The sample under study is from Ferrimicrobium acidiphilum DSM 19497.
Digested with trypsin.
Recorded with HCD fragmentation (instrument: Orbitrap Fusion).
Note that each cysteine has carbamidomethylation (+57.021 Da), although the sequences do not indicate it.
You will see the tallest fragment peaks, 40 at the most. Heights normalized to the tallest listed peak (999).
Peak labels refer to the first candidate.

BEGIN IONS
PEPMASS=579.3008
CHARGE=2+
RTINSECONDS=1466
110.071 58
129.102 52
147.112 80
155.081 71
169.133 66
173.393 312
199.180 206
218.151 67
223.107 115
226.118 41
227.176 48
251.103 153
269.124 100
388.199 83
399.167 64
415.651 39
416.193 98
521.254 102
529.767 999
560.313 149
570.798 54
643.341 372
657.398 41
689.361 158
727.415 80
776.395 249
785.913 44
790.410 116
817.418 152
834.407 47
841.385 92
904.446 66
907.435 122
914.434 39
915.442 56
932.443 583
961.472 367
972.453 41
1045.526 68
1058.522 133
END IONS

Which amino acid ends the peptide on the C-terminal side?
Lysine, written K.

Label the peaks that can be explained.
147.11 [y1]; 218.15 [y2]; 643.34 [y6]; 790.41 [y7]; 904.45 [y8]; 961.47 [y9]; 1058.52 [y10]; 529.77 [y10^2+]; 841.39 [b8]; 129.10 [y1-H2O]; 521.25 [y10-NH3^2+]; 169.13 [a2]; 155.08 [internal PG]; 269.12 [internal PGN]; 416.19 [internal PGNF]

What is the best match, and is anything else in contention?
VPGNFPDNVAK
Probability correct: 0.99
Could also be: n/a

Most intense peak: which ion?
m/z 529.767 is y10^2+: the last 10 residues (PGNFPDNVAK), charge 2+.

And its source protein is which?
Bacterial extracellular solute-binding protein (FEAC_02050, A0A0D8FX36), residues 151 to 161.